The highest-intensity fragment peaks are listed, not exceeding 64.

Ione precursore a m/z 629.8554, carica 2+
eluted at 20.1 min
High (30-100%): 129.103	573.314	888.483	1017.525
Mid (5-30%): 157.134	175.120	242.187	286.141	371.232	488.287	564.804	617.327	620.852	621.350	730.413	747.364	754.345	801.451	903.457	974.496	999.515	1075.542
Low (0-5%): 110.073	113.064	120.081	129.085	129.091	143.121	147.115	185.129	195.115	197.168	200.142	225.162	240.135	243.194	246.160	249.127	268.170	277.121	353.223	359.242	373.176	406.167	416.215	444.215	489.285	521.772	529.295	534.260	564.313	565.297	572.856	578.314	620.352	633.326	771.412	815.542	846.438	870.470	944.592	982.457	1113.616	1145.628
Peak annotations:
* 175.120 = y1
* 246.160 = y2
* 359.242 = y3
* 488.287 = y4
* 617.327 = y5
* 730.413 = y6
* 801.451 = y7
* 888.483 = y8
* 1017.525 = y9
* 1145.628 = y10
* 573.314 = y10^2
* 242.187 = b2
* 371.232 = b3
* 529.295 = b5
* 870.470 = y8-H2O
* 999.515 = y9-H2O
* 564.313 = y10-H2O^2
* 564.804 = y10-NH3^2
* 225.162 = b2-NH3
* 353.223 = b3-H2O
* 620.852 = prec-H2O^2
* 621.350 = prec-NH3^2
* 157.134 = int. AL-CO
* 185.129 = int. AL
* 416.215 = int. KESA
Proposed peptide: IKESALEEIAR
ID confidence: 0.99
PTMs: none | Calculated monoisotopic mass: 1257.6929 Da | Error: +2.7 ppm | Matched intensity: 61% | Bonds covered: 10 of 10

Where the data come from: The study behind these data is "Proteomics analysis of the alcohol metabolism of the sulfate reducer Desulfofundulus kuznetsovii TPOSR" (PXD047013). Origin (species): Desulfofundulus sp. TPOSR. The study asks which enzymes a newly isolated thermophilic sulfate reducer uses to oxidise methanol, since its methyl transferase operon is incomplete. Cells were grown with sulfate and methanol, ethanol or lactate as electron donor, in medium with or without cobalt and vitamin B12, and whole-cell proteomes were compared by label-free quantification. Conditions of this sample: strain: TPOSR (DSM 110707); genome: GCF_011393055.1; material: cells; treatment: lactate (20 mM) as electron donor; time: mid-exponential phase. Digest: trypsin. Fragmentation by HCD; spectra measured on Orbitrap Exploris 480.